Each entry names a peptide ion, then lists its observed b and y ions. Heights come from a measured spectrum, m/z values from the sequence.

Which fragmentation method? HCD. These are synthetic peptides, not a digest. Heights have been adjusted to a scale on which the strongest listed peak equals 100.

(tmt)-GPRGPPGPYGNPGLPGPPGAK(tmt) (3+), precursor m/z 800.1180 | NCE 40
287.192 6 b1
301.197 38 y4^2
349.724 67 y5^2
376.276 57 y1
396.240 2 b6^2
424.751 4 b7^2
426.761 13 y7^2
447.313 14 y2
483.303 3 y8^2
504.334 35 y3
540.346 8 b3
554.809 8 b9^2
583.319 19 b10^2
597.367 8 b4
601.387 100 y4
640.341 78 b11^2
688.867 12 b12^2
698.440 62 y5
717.378 64 b13^2
727.404 2 y13^2
755.461 39 y6
773.920 6 b14^2
791.473 2 b6
848.494 8 b7
852.514 63 y7
1108.610 4 b9
1165.632 11 b10
1279.674 29 b11
1433.749 7 b13
1546.833 4 b14

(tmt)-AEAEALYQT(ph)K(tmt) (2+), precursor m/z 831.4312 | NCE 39
301.207 37 b1
376.276 63 y1
430.250 64 b2
501.287 30 b3
630.330 90 b4
701.367 100 b5
814.451 75 b6
977.514 24 b7
1105.573 10 b8

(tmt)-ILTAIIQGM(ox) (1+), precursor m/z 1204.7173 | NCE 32
343.254 16 b1
351.133 2 y3
456.338 21 b2
464.217 2 y4
557.386 29 b3
628.423 76 b4
741.507 100 b5
854.591 54 b6
862.470 1 y8
982.650 28 b7
1039.671 8 b8

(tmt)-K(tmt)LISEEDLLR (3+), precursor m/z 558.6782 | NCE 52
175.119 100 y1
288.203 11 y2
294.218 33 b1^2
350.760 24 b2^2
401.287 47 y3
407.302 14 b3^2
450.818 11 b4^2
515.339 6 b5^2
516.314 8 y4
579.860 3 b6^2
587.428 9 b1
637.374 4 b7^2
645.357 4 y5
700.512 3 b2
861.431 3 y7
974.515 2 y8
1087.599 1 y9

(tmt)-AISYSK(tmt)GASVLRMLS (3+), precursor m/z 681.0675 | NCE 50
106.050 2 y1
219.134 5 y2
301.207 100 b1
414.291 36 b2
501.323 35 b3
506.276 7 y4
554.842 9 b6^2
583.353 15 b7^2
618.871 25 b8^2
619.360 17 y5
662.387 25 b9^2
664.387 12 b4
711.922 3 b10^2
718.428 4 y6
751.419 10 b5
768.464 14 b11^2
876.497 5 y8
933.519 9 y9

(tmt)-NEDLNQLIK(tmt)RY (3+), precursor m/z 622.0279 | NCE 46
338.182 5 y2
344.213 15 b1
473.256 22 b2
525.337 2 y6^2
582.359 2 y7^2
588.283 100 b3
638.901 5 y8^2
695.440 2 y3
701.367 25 b4
763.951 3 b9^2
808.524 4 y4
815.410 22 b5
921.608 3 y5
943.468 13 b6
1049.667 2 y6
1056.552 5 b7
1163.710 3 y7
1169.636 2 b8
1276.794 1 y8

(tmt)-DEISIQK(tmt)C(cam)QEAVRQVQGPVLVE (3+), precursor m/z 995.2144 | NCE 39
148.060 24 y1
247.129 22 y2
345.197 79 b1
360.213 2 y3
474.240 100 b2
556.334 2 y5
587.324 43 b3
636.882 18 b7^2
674.356 55 b4
716.897 9 b8^2
741.414 4 y7
776.428 2 y14^2
780.926 11 b9^2
787.440 20 b5
845.448 29 b10^2
880.966 28 b11^2
915.498 15 b6
930.500 15 b12^2
1008.551 7 b13^2
1072.580 6 b14^2
1099.102 3 y17^2
1122.115 6 b15^2
1124.642 3 y10
1186.144 9 b16^2
1214.655 14 b17^2
1223.711 2 y11
1263.181 3 b18^2
1272.756 2 b7
1294.748 7 y12
1312.715 4 b19^2
1423.790 2 y13
1711.880 3 y15

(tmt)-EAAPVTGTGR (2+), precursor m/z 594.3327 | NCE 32
175.119 26 y1
232.140 4 y2
359.213 51 b1
390.210 8 y4
430.250 43 b2
491.257 8 y5
501.287 100 b3
590.326 7 y6
598.340 12 b4
687.378 77 y7
697.408 51 b5
758.416 37 y8
798.456 26 b6
829.453 75 y9
855.477 20 b7
956.525 16 b8
1013.547 19 b9

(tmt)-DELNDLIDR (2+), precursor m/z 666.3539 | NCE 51
175.119 100 y1
290.146 10 y2
345.197 63 b1
403.230 4 y3
474.240 72 b2
516.314 17 y4
587.324 23 b3
631.341 2 y5
701.367 16 b4
816.394 31 b5
987.511 1 y8